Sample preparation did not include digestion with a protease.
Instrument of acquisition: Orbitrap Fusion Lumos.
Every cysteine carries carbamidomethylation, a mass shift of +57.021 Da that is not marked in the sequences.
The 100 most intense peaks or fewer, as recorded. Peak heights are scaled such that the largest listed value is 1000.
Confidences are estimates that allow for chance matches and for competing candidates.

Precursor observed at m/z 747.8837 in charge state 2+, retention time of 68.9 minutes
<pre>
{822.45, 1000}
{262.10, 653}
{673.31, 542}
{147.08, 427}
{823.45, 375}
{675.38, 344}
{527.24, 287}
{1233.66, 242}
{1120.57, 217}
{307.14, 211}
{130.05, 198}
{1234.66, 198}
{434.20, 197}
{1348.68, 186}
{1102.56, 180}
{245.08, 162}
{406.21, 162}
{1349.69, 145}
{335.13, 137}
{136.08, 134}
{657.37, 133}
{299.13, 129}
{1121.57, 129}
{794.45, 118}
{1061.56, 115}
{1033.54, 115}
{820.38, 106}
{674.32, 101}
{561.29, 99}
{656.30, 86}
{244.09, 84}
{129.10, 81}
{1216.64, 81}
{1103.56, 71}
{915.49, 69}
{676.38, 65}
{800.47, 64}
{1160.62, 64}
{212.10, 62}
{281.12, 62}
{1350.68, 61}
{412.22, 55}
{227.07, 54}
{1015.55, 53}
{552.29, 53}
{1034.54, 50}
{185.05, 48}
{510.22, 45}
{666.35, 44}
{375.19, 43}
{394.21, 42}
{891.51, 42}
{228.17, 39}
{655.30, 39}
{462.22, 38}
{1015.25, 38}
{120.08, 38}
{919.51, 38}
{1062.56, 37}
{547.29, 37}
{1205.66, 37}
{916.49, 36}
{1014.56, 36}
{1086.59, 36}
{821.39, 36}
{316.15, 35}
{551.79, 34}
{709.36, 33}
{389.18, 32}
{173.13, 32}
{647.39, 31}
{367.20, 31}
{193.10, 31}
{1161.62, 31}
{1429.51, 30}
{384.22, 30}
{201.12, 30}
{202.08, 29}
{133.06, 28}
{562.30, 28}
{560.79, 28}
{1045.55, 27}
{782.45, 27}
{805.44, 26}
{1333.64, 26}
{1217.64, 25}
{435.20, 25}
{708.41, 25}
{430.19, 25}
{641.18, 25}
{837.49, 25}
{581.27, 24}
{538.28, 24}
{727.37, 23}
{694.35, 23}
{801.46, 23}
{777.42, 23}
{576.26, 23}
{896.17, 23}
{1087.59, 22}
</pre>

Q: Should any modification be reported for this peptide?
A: None to report.

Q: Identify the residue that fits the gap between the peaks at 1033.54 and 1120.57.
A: A difference of 87.03 is observed; it matches serine (S), residue mass 87.03.

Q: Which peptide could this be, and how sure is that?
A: {"GGGYVKLFPNSLDQ": 0.99}

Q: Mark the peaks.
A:
822.45,b8
262.10,y2
673.31,y6
147.08,y1
823.45,b8 isotope
675.38,b7
527.24,PNSLD internal
1233.66,b12
1120.57,b11
307.14,a4
130.05,y1-NH3
1234.66,b12 isotope
434.20,b5
1348.68,b13
1102.56,b11-H2O
245.08,y2-NH3
406.21,a5
1349.69,b13 isotope
335.13,b4
136.08,immonium Y
657.37,b7-H2O
299.13,PNS internal
1121.57,b11 isotope
794.45,a8
1061.56,y9
1033.54,b10
820.38,y7
674.32,y6 isotope
244.09,y2-H2O
1216.64,b12-NH3
1103.56,b11-H2O isotope
676.38,b7 isotope
1160.62,y10
212.10,PN internal
281.12,PNS-H2O internal
412.22,PNSL internal
1034.54,b10 isotope
375.19,y3
891.51,a9
228.17,VK internal
655.30,y6-H2O
462.22,y4
120.08,immonium F
919.51,b9
1062.56,y9 isotope
1205.66,a12
821.39,y7 isotope
316.15,SLD internal
551.79,b11-H2O(2+)
173.13,SL-CO internal
647.39,a7
1161.62,y10 isotope
201.12,SL internal
202.08,NS internal
560.79,b11(2+)
1217.64,b12-NH3 isotope
435.20,b5 isotope
430.19,NSLD internal
576.26,y5

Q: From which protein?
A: Calreticulin (CALR, P27797, Homo sapiens), residues 106 to 119.

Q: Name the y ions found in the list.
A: y1, y2, y3, y4, y5, y6, y7, y9 and y10.

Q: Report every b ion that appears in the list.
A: b4, b5, b7, b8, b9, b10, b11, b12 and b13.

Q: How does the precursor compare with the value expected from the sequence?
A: Computed m/z 747.8830, giving +0.9 ppm error.